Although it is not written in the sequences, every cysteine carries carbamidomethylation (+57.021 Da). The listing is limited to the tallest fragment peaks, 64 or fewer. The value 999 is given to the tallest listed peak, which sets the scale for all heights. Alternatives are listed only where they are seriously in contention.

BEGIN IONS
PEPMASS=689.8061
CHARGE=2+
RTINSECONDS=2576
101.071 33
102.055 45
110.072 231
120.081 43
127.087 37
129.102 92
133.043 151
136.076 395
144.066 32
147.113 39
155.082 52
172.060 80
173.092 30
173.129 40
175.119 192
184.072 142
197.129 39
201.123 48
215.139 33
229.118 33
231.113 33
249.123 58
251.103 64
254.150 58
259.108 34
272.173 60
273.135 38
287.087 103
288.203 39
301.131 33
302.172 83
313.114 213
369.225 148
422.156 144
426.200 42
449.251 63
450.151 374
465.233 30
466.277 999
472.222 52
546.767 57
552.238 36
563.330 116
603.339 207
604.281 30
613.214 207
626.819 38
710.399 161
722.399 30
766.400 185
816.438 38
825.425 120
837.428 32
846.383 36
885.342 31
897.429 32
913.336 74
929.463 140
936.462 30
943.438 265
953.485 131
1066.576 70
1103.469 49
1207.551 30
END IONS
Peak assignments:
m/z 175.119: y1
m/z 272.173: y2
m/z 369.225: y3
m/z 466.277: y4
m/z 603.339: y5
m/z 302.172: y5²⁺
m/z 766.400: y6
m/z 929.463: y7
m/z 465.233: y7²⁺
m/z 546.767: y8²⁺
m/z 1207.551: y9
m/z 604.281: y9²⁺
m/z 172.060: b1
m/z 287.087: b2
m/z 450.151: b3
m/z 613.214: b4
m/z 913.336: b6
m/z 449.251: y4-NH3
m/z 144.066: a1
m/z 422.156: a3
m/z 885.342: a6
m/z 273.135: int(YH-CO)
m/z 301.131: int(YH)
m/z 102.055: E immonium
m/z 110.072: H immonium
m/z 136.076: Y immonium
Candidate: (+42.01)-EDYYYHPPPR
Conf.: almost certain
PTMs: acetylation on the N-terminus
Mass error: -1.0 ppm
Cleavages seen: 9 of 9
Protein's organism: Homo sapiens
Order not shown by the fragments: none

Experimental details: Origin (species): Homo sapiens. The data were collected using HCD fragmentation.